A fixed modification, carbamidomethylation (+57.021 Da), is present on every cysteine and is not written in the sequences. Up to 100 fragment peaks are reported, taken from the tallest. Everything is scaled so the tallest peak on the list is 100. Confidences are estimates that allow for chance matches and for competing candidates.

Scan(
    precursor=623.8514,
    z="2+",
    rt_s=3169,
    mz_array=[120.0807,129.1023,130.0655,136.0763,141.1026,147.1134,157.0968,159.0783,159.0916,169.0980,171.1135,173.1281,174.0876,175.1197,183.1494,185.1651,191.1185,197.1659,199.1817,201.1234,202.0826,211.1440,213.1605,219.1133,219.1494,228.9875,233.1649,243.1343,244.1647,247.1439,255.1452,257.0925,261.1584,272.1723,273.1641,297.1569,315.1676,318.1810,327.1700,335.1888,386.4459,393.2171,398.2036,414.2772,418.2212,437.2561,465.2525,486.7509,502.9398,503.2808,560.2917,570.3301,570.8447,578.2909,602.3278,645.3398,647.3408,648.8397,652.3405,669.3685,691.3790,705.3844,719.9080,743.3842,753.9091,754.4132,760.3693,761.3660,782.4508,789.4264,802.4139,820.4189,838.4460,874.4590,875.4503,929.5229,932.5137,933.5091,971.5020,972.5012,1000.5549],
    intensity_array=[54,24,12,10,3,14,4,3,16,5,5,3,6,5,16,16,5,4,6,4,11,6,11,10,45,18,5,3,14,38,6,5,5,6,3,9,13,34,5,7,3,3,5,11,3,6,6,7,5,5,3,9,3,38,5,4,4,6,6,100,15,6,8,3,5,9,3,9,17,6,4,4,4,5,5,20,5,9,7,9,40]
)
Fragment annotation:
120.0807	imm. F
141.1026	int. AP-28
169.0980	int. AP
171.1135	int. VA
175.1197	y1
183.1494	int. IP-28
191.1185	int. AF-28
211.1440	int. IP
219.1133	int. AF
219.1494	a2
247.1439	b2
255.1452	y2-17
272.1723	y2
297.1569	int. QAP
318.1810	b3
335.1888	y6^2
398.2036	int. PTQA
437.2561	a4
465.2525	b4
652.3405	y6-17
669.3685	y6
782.4508	y7
929.5229	y8
1000.5549	y9
Best match: FVAFIPTQAPR
Probability correct: 0.99
Alternatives: n/a
Chemical formula: C60H91N15O14
Precursor error: +1.0 ppm
Intensity explained: 51%
Bonds covered: 6 of 10
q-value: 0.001
Residues whose order the peaks leave open: F1-V2, P6-A9
Apparently also in the isolation window: NSLLQLPYGGGK, 2+, precursor 623.84. Ions: y1 147.1134, b2 202.0826, y3 261.1584, b3 315.1676, y6 578.2909, y7 691.3790

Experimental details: Sample conditions: organism: Metallosphaera javensis; material: whole cells; treatment: none (host monoculture). Enzyme used for proteolysis: trypsin. Fragment spectra were generated by HCD and measured on Orbitrap Exploris 480.